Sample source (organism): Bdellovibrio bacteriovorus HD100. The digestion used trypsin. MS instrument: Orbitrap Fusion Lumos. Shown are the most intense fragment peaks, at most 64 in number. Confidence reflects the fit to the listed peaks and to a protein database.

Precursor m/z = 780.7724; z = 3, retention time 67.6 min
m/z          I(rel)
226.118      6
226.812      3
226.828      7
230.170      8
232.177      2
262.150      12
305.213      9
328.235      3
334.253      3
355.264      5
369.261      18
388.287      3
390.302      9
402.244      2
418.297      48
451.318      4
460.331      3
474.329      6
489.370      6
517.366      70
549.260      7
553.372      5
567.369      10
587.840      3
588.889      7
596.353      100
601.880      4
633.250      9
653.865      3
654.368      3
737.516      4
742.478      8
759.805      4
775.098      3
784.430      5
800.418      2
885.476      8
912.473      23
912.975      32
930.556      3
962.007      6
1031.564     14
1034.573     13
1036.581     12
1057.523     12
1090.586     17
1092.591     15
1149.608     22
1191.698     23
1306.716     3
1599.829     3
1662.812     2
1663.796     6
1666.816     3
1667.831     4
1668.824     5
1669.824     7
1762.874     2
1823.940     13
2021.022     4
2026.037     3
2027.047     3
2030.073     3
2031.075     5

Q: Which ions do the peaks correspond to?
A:
| m/z | ion |
|---|---|
| 596.353 | y_8++ |
| 517.366 | b_2 |
| 418.297 | b_1 |
| 912.975 | y_13++ isotope |
| 912.473 | y_13++ |
| 1191.698 | y_8 |
| 1149.608 | b_7 |
| 1031.564 | b_13-NH3++ |
| 1034.573 | b_6 |
| 1823.940 | y_13 |
| 262.150 | y_2 |
| 633.250 | int(PQYED) |
| 390.302 | a_1 |
| 305.213 | cleaved tag |
| 742.478 | b_4 |
| 549.260 | y_5 |
| 962.007 | y_14++ |
| 489.370 | a_2 |
| 226.118 | int(PQ) |
| 587.840 | y_8-NH3++ |
| 1306.716 | y_9 |
| 654.368 | y_9++ isotope |
| 653.865 | y_9++ |
| 930.556 | int(PLK[TMTpro]GTE) |
| 775.098 | parent-NH3+++ |

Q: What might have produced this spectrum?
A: [TMTpro]-LVPQYEDPLK[TMTpro]GTESR
Match confidence: 0.99

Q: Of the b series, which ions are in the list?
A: b1, b2, b4, b6 and b7.

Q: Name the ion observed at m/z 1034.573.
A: Identity of m/z 1034.573: b_6 - the first 6 residues (LVPQYE), charge 1+.

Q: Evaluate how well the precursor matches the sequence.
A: Error -1.2 ppm vs. calculated m/z 780.7733.

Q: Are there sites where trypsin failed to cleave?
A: 1, after K10.